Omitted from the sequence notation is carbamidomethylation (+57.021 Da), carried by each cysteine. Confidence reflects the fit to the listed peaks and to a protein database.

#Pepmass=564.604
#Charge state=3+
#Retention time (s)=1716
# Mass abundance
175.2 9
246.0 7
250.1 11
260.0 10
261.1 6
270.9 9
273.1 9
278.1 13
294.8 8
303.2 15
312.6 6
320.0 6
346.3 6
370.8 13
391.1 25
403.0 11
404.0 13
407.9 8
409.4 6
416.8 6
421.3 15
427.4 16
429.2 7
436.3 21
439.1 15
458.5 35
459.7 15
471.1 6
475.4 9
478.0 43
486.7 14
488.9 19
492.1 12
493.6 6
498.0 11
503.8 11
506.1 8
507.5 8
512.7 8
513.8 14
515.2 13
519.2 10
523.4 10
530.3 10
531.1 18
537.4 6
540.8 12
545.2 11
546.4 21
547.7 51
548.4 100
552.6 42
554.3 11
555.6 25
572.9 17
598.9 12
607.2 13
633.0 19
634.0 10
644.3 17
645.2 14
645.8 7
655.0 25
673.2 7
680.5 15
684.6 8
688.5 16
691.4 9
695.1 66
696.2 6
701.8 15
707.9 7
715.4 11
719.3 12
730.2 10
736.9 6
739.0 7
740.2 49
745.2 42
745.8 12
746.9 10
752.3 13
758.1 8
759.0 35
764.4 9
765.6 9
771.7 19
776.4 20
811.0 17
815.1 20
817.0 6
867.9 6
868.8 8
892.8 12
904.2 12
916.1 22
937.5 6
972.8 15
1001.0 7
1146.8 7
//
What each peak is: y2 +AR 246.0; y4 +TG 404.0; y9++ 439.1; b2 +CV 260.0; b5 +EAL 572.9; b7 +EL 815.1; b8 +T 916.1; b8++ 458.5; b13++ 695.1; b15++ +GA 759.0; b3-H2O 370.8; b9-H2O++ 478.0
Candidate: CVEALELTGDEATGAR (0.99)
Modified residues: only the fixed ones; Elemental formula: C68H114N20O28S; Cleavages seen: 8 of 15; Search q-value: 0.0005; Protein: Chaperonin GroEL (groEL, A0A2T5I8C0); Measured neutral mass: 1690.790 Da; Order taken from the database: C1-V2, E3-L5, E6-L7, G9-A12

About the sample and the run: In terms of species, the sample is from Trichococcus patagoniensis. Recorded for this sample: strain: DSM 18806T; material: cells; treatment: growth at 30 °C; extract: French press lysate, in-gel tryptic digest; fraction: gel slice b. The proteins had been digested by trypsin. Tandem mass spectra were obtained on LTQ Orbitrap by means of CID fragmentation. Fragment masses are of low resolution, good to about 0.5 m/z.